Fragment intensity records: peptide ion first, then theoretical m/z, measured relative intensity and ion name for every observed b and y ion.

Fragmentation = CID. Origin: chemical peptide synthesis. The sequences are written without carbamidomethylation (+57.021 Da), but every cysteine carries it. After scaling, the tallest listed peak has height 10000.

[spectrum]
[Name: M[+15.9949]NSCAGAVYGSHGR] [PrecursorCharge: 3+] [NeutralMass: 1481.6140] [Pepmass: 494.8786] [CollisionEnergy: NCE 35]
m/z, I(rel), annotation
611.275, 10000, y12²⁺
487.744, 4707, y10²⁺
452.225, 4639, y9²⁺
567.759, 4355, y11²⁺
676.316, 4351, y6
338.662, 3645, y6²⁺
513.253, 3127, y5
668.297, 2659, y13²⁺
262.086, 2051, b2
388.196, 1414, y7²⁺
708.244, 1389, b7
807.312, 1099, b8
423.714, 913, y8²⁺
456.231, 887, y4
257.130, 788, y5²⁺
232.140, 702, y2
349.118, 640, b3
775.385, 590, y7
369.199, 590, y3
637.207, 487, b6
626.248, 355, b12²⁺
654.758, 331, b13²⁺
228.619, 312, y4²⁺
580.185, 249, b5
846.422, 208, y8
903.443, 172, y9
185.103, 162, y3²⁺
175.119, 137, y1
509.148, 137, b4
974.480, 96, y10
1027.397, 48, b10
1134.511, 17, y11
970.376, 15, b9

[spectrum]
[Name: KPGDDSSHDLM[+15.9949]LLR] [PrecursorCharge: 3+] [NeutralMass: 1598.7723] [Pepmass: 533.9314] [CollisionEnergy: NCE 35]
m/z, I(rel), annotation
736.346, 10000, y13²⁺
470.194, 2498, b9²⁺
687.820, 1765, y12²⁺
776.433, 1671, y6
601.795, 1043, y10²⁺
661.407, 985, y5
544.282, 922, y9²⁺
457.250, 856, y7²⁺
398.203, 784, b4
548.323, 767, y4
412.680, 698, b8²⁺
713.338, 660, b13²⁺
526.736, 536, b10²⁺
600.253, 517, b11²⁺
600.262, 517, b6
656.796, 459, b12²⁺
401.287, 378, y3
175.119, 299, y1
226.155, 259, b2
659.309, 208, y11²⁺
288.203, 176, y2
913.492, 111, y7
824.353, 103, b8
388.720, 77, y6²⁺
331.207, 71, y5²⁺
1087.556, 61, y9
201.147, 55, y3²⁺
939.380, 49, b9
300.635, 42, b6²⁺
1000.524, 26, y8
1202.583, 21, y10
344.151, 17, b7²⁺
1052.464, 16, b10
283.176, 15, b3
257.119, 7, b5²⁺

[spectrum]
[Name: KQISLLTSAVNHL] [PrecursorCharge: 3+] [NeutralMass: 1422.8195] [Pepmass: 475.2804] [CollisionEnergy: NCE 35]
m/z, I(rel), annotation
482.272, 10000, y4
427.740, 5151, y8²⁺
371.198, 3938, y7²⁺
640.341, 3440, y6
553.309, 3401, y5
392.750, 3120, b7²⁺
683.445, 2573, b6
383.204, 2467, y3
570.361, 1887, b5
521.319, 1871, b10²⁺
320.674, 1838, y6²⁺
457.277, 1490, b4
784.493, 1377, b7
741.389, 1285, y7
342.226, 1259, b6²⁺
277.158, 955, y5²⁺
370.245, 927, b3
436.266, 677, b8²⁺
584.340, 510, y11²⁺
269.161, 505, y2
578.340, 420, b11²⁺
229.142, 381, b4²⁺
484.282, 320, y9²⁺
527.798, 303, y10²⁺
185.626, 285, b3²⁺
871.525, 214, b8
854.473, 186, y8
942.562, 182, b9
241.640, 128, y4²⁺
285.684, 110, b5²⁺
257.161, 101, b2
192.106, 17, y3²⁺
1054.589, 6, y10
1041.630, 4, b10
129.084, 3, b2²⁺
471.785, 2, b9²⁺

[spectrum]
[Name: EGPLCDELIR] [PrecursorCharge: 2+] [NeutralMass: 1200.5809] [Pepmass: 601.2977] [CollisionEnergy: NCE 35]
m/z, I(rel), annotation
645.357, 10000, y5
805.387, 9409, y6
508.266, 8984, y8²⁺
288.203, 2771, y2
401.287, 2046, y3
530.330, 1759, y4
175.119, 1190, y1
536.776, 767, y9²⁺
1027.476, 705, b9
397.208, 685, b4
557.239, 527, b5
918.471, 421, y7
672.266, 256, b6
914.392, 249, b8
403.197, 227, y6²⁺
1015.524, 198, y8
801.308, 160, b7
284.124, 103, b3
1072.546, 50, y9
187.071, 33, b2
323.182, 21, y5²⁺

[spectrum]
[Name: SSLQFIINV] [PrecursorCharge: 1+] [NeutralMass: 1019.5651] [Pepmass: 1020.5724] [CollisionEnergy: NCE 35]
m/z, I(rel), annotation
789.451, 10000, b7
903.493, 9746, b8
676.366, 7202, b6
563.282, 1526, b5
458.297, 1144, y4
733.424, 940, y6
846.508, 757, y7
605.366, 648, y5
416.214, 240, b4
345.213, 210, y3
933.540, 186, y8

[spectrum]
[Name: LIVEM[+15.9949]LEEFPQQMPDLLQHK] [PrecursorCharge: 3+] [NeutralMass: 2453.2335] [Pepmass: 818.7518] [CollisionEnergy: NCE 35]
m/z, I(rel), annotation
1114.540, 10000, y18²⁺
1065.006, 5010, y17²⁺
667.848, 3989, y11²⁺
1000.484, 3064, y16²⁺
870.425, 2446, y14²⁺
741.382, 2375, y12²⁺
926.967, 1473, y15²⁺
850.478, 1472, y7
1120.559, 1177, b9
973.491, 1115, b8
805.903, 775, y13²⁺
844.448, 712, b7
425.743, 605, y7²⁺
715.406, 578, b6
525.314, 546, y4
491.263, 498, y8²⁺
981.519, 479, y8
602.322, 454, b5
455.286, 439, b4
638.398, 437, y5
326.244, 412, b3
1109.577, 412, y9
753.425, 403, y6
555.292, 322, y9²⁺
1334.688, 322, y11
619.322, 301, y10²⁺
412.230, 275, y3
1171.082, 268, y19²⁺
1154.571, 246, b19²⁺
1604.770, 192, b13
1237.636, 191, y10
1473.729, 182, b12
1345.671, 135, b11
377.216, 124, y6²⁺
284.172, 100, y2
1481.757, 74, y12
1217.612, 74, b10
263.161, 61, y4²⁺
1739.842, 33, y14
1816.850, 15, b15

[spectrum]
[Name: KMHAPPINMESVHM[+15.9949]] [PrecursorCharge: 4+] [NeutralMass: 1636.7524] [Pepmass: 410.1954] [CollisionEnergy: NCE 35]
m/z, I(rel), annotation
445.239, 10000, b8²⁺
489.213, 7993, y4
383.856, 7275, b10³⁺
510.760, 6694, b9²⁺
388.218, 2539, b7²⁺
397.202, 1652, b3
618.255, 1520, y5
375.151, 1327, y6²⁺
575.281, 1028, b10²⁺
491.576, 1016, b13³⁺
340.842, 757, b9³⁺
245.110, 706, y4²⁺
297.162, 662, b8³⁺
331.676, 554, b6²⁺
303.112, 539, y2
503.893, 338, y13³⁺
468.239, 325, b4
166.053, 320, y1
309.631, 311, y5²⁺
488.715, 295, y8²⁺
565.292, 278, b5
234.623, 250, b4²⁺
749.296, 204, y6
283.149, 201, b5²⁺
585.768, 177, y10²⁺
432.173, 160, y7²⁺
259.148, 152, b7³⁺
537.241, 141, y9²⁺
460.213, 139, y12³⁺
199.104, 106, b3²⁺
260.143, 105, b2
133.072, 89, b3³⁺
662.344, 66, b6
189.102, 63, b5³⁺
668.331, 41, b12²⁺
152.060, 34, y2²⁺
736.860, 33, b13²⁺
621.286, 21, y11²⁺
775.428, 13, b7
889.471, 4, b8